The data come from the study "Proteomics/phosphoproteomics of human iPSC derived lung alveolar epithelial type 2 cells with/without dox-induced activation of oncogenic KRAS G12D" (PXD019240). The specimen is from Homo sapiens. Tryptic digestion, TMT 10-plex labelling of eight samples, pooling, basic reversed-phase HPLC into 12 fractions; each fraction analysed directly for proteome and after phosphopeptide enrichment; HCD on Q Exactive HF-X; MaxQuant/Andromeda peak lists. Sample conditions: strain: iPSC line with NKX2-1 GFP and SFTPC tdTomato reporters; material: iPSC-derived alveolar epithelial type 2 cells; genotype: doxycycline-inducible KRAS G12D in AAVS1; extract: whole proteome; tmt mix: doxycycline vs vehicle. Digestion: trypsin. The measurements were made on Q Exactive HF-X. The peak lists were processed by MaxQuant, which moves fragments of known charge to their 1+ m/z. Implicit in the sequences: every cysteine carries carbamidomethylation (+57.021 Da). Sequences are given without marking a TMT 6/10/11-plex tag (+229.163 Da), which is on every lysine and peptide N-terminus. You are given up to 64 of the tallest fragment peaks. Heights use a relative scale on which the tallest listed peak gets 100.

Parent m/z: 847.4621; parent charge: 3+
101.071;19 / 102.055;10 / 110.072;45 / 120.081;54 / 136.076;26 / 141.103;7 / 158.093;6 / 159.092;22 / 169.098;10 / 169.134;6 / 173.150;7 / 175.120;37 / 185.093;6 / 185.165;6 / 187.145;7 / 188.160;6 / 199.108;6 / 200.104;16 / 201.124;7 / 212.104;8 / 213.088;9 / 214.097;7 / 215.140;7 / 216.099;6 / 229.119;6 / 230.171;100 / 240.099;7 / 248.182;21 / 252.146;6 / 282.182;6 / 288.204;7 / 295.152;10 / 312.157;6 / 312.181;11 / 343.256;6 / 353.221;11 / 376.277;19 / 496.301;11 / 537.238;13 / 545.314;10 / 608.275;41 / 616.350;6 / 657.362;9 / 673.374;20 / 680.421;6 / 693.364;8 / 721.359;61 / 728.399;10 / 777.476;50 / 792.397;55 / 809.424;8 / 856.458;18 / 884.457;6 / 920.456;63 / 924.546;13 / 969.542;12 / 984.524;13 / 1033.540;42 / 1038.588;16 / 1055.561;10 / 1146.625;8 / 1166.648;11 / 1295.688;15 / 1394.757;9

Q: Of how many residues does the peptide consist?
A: It has 20 residues.

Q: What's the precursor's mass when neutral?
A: The neutral mass is 2539.364 Da, from (m/z − 1.00728) × 3.

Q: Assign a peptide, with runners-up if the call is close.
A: CM[+15.9949]ALAQLLVEQNFPAIAIHR
Match probability: 99%

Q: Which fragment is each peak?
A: 101.07 (Q immonium); 102.06 (E immonium); 110.07 (H immonium); 120.08 (F immonium); 141.10 (internal PA-CO); 158.09 (y1-NH3); 169.10 (internal PA); 175.12 (y1); 200.10 (internal AQ); 201.12 (internal VE-CO); 229.12 (internal VE); 230.17 (intact tag); 282.18 (internal PAI); 295.15 (y2-NH3); 312.18 (y2); 353.22 (internal PAIA); 496.30 (y4); 537.24 (b2); 608.28 (b3); 657.36 (b4-CH4SO); 680.42 (y6); 693.36 (a4); 721.36 (b4); 728.40 (b5-CH4SO); 777.48 (y7); 792.40 (b5); 856.46 (b6-CH4SO); 920.46 (b6); 924.55 (y8); 969.54 (b7-CH4SO); 1033.54 (b7); 1038.59 (y9); 1146.63 (b8); 1166.65 (y10); 1295.69 (y11); 1394.76 (y12)

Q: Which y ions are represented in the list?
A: y1, y2, y4, y6, y7, y8, y9, y10, y11 and y12.